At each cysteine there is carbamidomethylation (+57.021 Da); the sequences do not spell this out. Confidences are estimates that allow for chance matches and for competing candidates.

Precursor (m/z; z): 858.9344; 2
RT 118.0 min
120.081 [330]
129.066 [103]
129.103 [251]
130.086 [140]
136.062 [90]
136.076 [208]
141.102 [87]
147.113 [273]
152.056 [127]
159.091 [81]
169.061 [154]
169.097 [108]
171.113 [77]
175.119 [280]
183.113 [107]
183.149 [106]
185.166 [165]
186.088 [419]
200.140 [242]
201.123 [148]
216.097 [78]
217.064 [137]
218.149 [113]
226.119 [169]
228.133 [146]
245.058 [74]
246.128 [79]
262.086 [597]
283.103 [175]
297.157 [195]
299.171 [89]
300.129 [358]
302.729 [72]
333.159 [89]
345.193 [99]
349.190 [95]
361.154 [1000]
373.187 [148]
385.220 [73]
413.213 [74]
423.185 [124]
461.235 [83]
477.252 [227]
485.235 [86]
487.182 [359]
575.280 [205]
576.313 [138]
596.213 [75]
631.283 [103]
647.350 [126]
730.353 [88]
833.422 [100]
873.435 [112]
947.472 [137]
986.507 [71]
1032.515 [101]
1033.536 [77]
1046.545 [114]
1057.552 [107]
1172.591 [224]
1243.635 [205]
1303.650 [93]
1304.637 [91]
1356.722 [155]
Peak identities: {"y(1) +K": 147.113, "y(4) +NAE": 461.235, "y(5) +N": 575.280, "y(8) +NAI": 873.435, "y(9) +L": 986.507, "y(10) +A": 1057.552, "y(11) +D": 1172.591, "y(12) +A": 1243.635, "y(13) +L": 1356.722, "b(2) +M[Oxidation]N": 262.086, "b(3) +V": 361.154, "y(1)-H2O": 129.103, "y(1)-NH3": 130.086, "b(2)-NH3": 245.058, "b(3)-CH4SO": 297.157, "a(3)": 333.159, "internal-ALN": 299.171}
Interpretation: M[Oxidation]NVLADALNAINNAEK
Confidence in the match: good
Molecular formula: C71H121N21O26S
Theoretical neutral mass: 1715.8512 Da
Precursor mass error: +1.8 ppm
Share of listed intensity explained: 37%
Cleavages seen: 10 of 15
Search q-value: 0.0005
Measured neutral mass: 1715.854 Da
Order taken from the database: M1-N2, N9-I11, N13-E15
Probable co-eluting peptide: GQNIEQVNWAVGAMAK (2+), giving b(2) 186.088, y(2) 218.149, b(3) 300.129, y(3) 349.190, b(4) 413.213, y(5) 477.252, y(6) 576.313, y(7) 647.350, y(9) 947.472, y(10) 1046.545, y(12) 1303.650

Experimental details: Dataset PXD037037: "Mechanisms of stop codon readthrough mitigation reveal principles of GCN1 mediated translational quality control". Species listed for the study: Caenorhabditis elegans and Homo sapiens. Protein digestion was performed with trypsin. MS/MS on Q Exactive HF, fragmentation by HCD.